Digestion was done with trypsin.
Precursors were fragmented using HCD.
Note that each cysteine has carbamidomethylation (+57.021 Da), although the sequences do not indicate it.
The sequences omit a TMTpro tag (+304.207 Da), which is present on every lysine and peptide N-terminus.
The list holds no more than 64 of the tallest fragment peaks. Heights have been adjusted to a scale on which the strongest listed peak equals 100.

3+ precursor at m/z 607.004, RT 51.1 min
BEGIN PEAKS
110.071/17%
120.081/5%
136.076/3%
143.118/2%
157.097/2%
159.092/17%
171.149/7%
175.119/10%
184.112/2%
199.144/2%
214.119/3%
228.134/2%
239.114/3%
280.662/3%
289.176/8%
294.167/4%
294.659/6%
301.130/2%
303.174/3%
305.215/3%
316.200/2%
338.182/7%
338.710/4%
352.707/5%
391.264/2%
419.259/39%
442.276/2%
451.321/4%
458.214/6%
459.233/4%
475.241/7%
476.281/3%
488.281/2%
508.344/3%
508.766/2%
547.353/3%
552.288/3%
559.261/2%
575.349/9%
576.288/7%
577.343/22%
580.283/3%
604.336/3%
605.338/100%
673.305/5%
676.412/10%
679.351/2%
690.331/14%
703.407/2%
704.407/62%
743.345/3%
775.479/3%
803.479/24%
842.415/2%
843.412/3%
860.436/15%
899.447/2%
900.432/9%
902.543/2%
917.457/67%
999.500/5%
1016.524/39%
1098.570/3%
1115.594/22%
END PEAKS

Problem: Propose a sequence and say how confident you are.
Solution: NWVVVGGLNTHYR (99%)

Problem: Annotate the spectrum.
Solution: 110.071 is imm H, 136.076 is imm Y, 157.097 is int. VG, 159.092 is imm W, 171.149 is int. VV-CO, 175.119 is y1+, 199.144 is int. VV, 214.119 is int. VGG, 228.134 is int. LN, 239.114 is int. TH, 301.130 is int. HY, 305.215 is intact tag, 338.182 is y2+, 391.264 is a1+, 419.259 is b1+, 458.214 is y3-NH3+, 459.233 is y8++, 475.241 is y3+, 508.766 is y9++, 559.261 is y4-NH3+, 576.288 is y4+, 577.343 is a2+, 605.338 is b2+, 673.305 is y5-NH3+, 676.412 is a3+, 690.331 is y5+, 704.407 is b3+, 775.479 is a4+, 803.479 is b4+, 843.412 is y7-NH3+, 860.436 is y7+, 899.447 is y8-H2O+, 900.432 is y8-NH3+, 902.543 is b5+, 917.457 is y8+, 999.500 is y9-NH3+, 1016.524 is y9+, 1098.570 is y10-NH3+, 1115.594 is y10+

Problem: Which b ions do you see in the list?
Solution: b1, b2, b3, b4 and b5.

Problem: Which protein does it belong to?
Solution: Large ribosomal subunit protein uL24m (MRPL24, Q96A35), residues 84 to 96.